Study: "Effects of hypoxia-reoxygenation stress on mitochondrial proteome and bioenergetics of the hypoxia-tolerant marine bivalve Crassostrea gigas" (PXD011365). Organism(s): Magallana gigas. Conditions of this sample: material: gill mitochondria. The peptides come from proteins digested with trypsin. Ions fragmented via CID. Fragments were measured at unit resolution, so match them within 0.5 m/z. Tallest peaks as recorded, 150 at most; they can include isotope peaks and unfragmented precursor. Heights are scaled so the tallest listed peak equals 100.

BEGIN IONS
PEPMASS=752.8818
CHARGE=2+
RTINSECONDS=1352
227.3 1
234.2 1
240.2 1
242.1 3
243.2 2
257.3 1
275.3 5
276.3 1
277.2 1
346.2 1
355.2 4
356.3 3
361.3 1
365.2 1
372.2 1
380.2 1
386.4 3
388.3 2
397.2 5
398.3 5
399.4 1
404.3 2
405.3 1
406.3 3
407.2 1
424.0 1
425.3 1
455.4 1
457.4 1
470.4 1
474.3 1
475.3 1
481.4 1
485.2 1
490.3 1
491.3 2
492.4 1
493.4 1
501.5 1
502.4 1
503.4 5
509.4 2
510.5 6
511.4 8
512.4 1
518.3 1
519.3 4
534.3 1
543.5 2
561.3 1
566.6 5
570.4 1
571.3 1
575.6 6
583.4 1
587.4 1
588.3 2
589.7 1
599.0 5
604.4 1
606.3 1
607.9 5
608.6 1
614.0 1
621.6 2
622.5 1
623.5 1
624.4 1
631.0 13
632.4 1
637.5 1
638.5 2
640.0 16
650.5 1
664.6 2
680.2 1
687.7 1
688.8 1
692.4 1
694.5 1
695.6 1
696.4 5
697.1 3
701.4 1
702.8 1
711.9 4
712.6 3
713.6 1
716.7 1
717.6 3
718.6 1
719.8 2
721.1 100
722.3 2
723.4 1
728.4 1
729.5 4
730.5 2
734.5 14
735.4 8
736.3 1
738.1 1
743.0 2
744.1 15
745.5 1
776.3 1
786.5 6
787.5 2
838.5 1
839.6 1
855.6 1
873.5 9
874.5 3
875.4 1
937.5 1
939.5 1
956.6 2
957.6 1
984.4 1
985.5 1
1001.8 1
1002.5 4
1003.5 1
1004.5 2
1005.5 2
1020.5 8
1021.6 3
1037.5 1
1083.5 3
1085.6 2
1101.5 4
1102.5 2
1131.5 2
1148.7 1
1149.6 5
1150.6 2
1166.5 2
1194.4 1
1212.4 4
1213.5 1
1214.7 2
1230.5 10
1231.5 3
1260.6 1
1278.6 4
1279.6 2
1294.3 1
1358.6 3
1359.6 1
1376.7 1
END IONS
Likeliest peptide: ILEEM[Oxidation]SGPEVEKK [99%]
Mass error: -0.0 ppm; Share of listed intensity explained: 30%; Bond coverage: 11 of 12; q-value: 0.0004; Residues whose order the peaks leave open: P8-E9
Marked peaks: 640.0 -> y11++ | 744.1 -> precursor-H2O++ | 631.0 -> y11-H2O++ | 1230.5 -> b11+ | 873.5 -> y8+ | 1020.5 -> y9+ | 786.5 -> y7+ | 275.3 -> y2+ | 696.4 -> y12++ | 503.4 -> y4+ | 1149.6 -> y10+ | 1278.6 -> y11+ | 729.5 -> y6+ | 1101.5 -> b10+ | 1231.5 -> b11+ isotope | 874.5 -> y8+ isotope | 1021.6 -> y9+ isotope | 1358.6 -> b12+ | 1083.5 -> b10-H2O+ | 1150.6 -> y10+ isotope | 404.3 -> y3+ | 1102.5 -> b10+ isotope | 787.5 -> y7+ isotope | 1279.6 -> y11+ isotope | 730.5 -> y6+ isotope | 1359.6 -> b12+ isotope